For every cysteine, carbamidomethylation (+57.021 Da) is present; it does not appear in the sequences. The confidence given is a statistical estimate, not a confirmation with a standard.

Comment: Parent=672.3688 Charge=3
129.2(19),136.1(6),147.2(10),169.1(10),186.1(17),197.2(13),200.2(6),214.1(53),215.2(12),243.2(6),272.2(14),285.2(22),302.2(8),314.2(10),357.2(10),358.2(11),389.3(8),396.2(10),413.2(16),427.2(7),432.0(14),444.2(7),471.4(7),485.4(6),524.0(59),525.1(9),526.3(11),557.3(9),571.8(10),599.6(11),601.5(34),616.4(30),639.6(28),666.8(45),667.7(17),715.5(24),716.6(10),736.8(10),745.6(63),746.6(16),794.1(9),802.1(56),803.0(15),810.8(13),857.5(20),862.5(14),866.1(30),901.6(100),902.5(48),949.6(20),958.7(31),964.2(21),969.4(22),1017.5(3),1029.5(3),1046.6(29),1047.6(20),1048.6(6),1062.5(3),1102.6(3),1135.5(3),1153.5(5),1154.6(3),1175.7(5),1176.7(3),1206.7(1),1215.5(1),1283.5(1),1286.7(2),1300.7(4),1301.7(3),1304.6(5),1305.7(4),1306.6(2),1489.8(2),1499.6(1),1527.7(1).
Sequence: VNAQIGKEEPSFVNINKK
Match confidence: 99%
Mods: none; Formula: C89H147N25O28; Theoretical neutral mass: 2014.0847 Da; Explained intensity: 66%; Backbone bonds with an ion: 14 of 17; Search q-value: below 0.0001; Protein match: Erythrocyte membrane protein band 4.1 like 4b (Epb41l4b, A2ALK6); Residues: 618-635; Species: Mus musculus; Observed mass: 2014.085 Da
Marked peaks:
| m/z | ion |
|---|---|
| 147.2 | y1 |
| 186.1 | a2 |
| 214.1 | b2 |
| 285.2 | b3 |
| 358.2 | y6++ |
| 389.3 | y3 |
| 396.2 | b4-NH3 |
| 413.2 | b4 |
| 432.0 | y7++ |
| 524.0 | y9++ |
| 526.3 | b5 |
| 601.5 | y16+++ |
| 616.4 | y5 |
| 639.6 | y17+++ |
| 715.5 | y6 |
| 716.6 | y6 isotope |
| 736.8 | y13-NH3++ or y13-H2O++ |
| 745.6 | y13++ |
| 802.1 | y14++ |
| 862.5 | y7 |
| 866.1 | y15++ |
| 901.6 | y16++ |
| 949.6 | y8 |
| 958.7 | y17++ |
| 969.4 | b9 |
| 1029.5 | y9-NH3 |
| 1046.6 | y9 |
| 1047.6 | y9 isotope |
| 1135.5 | b11-H2O |
| 1153.5 | b11 |
| 1154.6 | b11 isotope |
| 1175.7 | y10 |
| 1176.7 | y10 isotope |
| 1300.7 | b12 |
| 1301.7 | b12 isotope |
| 1304.6 | y11 |
| 1305.7 | y11 isotope |
| 1489.8 | y13 |

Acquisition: Material from Mus musculus was analysed. Sample conditions: strain: Swiss; material: brain synaptic membrane fraction; time: postnatal day 15; extract: immunoprecipitation, on-bead tryptic digest. Digestion was done with trypsin. Spectra were acquired by HCD fragmentation; the instrument was Orbitrap Fusion Lumos. The fragment scans are low resolution (about ±0.5 m/z).